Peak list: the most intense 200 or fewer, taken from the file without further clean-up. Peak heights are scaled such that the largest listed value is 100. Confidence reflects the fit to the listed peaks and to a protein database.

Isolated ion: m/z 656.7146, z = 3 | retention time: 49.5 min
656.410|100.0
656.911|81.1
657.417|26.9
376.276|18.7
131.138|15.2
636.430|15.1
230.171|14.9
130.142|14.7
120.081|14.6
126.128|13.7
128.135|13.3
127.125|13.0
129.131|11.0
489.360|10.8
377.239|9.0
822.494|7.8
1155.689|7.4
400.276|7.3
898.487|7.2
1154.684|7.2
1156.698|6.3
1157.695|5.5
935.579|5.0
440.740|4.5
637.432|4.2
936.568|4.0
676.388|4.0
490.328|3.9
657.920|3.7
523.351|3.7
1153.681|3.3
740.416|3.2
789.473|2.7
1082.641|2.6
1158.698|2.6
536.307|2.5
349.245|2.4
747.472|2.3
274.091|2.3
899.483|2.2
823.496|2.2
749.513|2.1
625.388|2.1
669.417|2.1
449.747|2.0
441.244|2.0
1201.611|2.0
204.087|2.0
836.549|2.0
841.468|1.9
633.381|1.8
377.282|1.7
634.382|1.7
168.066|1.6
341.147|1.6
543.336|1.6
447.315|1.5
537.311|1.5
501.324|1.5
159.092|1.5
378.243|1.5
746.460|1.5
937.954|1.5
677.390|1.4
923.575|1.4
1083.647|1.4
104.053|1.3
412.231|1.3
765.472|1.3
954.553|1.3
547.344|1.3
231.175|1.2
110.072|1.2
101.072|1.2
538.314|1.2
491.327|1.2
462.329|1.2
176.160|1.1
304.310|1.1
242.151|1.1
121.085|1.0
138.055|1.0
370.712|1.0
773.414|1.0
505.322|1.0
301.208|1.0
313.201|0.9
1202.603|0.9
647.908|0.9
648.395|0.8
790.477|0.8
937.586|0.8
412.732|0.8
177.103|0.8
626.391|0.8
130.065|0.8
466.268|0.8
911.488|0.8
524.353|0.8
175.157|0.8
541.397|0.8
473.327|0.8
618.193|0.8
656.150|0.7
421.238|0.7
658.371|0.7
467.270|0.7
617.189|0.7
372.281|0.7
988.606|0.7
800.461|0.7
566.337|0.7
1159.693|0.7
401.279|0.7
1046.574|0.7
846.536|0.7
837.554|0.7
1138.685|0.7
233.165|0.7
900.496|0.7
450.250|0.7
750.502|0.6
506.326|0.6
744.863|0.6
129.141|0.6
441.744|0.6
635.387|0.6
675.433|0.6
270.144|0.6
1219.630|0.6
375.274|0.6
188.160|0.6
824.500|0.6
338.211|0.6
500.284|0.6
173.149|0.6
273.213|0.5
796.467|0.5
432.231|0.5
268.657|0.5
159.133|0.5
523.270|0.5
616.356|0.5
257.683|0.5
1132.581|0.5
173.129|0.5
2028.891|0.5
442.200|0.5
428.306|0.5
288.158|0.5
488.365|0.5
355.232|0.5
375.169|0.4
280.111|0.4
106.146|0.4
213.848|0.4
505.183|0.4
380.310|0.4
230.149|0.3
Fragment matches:
ion	m/z
y1	376.276
tag reporter	131.138
y3	636.430
intact tag	230.171
tag reporter	130.142
F immonium	120.081
tag reporter	126.128
tag reporter	128.135
tag reporter	127.125
tag reporter	129.131
y2	489.360
b2	400.276
b7	898.487
y3 13C	637.432
b5	740.416
b7 13C	899.483
y4	749.513
b4	625.388
b10-H2O	1201.611
y5	836.549
b6	841.468
y1 13C	377.282
int(PQD)	341.147
y6	923.575
intact tag 13C	231.175
Q immonium	101.072
F immonium 13C	121.085
b1	301.208
b4 13C	626.391
a2	372.281
b2 13C	401.279
y5 13C	837.554
tag reporter	129.141
int(SSL-H2O)	270.144
b10	1219.630
a1	273.213
b9	1132.581
int(SSL)	288.158
Proposed peptides:
  [TMT6plex]-AVPQDTGFSSLFLK[TMT6plex]	99%
Modifications: a TMT 6/10/11-plex tag on the N-terminus and a TMT 6/10/11-plex tag on K14
Error: +4.4 ppm
Explained intensity: 34%
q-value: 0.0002
Neutral mass: 1967.122 Da

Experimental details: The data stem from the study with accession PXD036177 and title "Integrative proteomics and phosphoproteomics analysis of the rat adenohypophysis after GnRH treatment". Origin (species): Rattus norvegicus. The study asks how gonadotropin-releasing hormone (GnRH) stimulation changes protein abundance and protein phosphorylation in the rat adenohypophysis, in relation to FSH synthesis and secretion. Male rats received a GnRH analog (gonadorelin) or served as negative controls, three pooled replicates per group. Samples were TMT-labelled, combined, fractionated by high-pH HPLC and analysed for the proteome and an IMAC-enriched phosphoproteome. Recorded for this sample: material: adenohypophysis; multiplexed conditions: negative control and GnRH (gonadorelin) treated. The peptides result from digestion with trypsin. Spectra were acquired by HCD fragmentation; the instrument was Q Exactive HF.